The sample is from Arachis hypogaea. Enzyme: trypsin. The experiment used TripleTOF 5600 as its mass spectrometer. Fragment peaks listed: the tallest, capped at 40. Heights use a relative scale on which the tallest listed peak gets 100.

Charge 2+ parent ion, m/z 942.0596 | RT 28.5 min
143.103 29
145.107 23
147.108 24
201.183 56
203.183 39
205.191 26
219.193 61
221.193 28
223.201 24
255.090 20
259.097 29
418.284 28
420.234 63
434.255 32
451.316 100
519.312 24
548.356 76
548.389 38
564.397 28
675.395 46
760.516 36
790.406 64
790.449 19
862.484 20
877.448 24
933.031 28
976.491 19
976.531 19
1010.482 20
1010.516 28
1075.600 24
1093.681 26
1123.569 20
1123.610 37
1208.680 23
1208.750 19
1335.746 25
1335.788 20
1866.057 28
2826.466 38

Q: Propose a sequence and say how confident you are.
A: {"(itraq8)-ENYELGLPVIK(itraq8)": 0.99}

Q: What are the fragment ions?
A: {"434.255": "b1", "451.316": "y1", "564.397": "y2", "760.516": "y4", "1010.516": "b6", "1123.610": "b7"}

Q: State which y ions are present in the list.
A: y1, y2 and y4.

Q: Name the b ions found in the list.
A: b1, b6 and b7.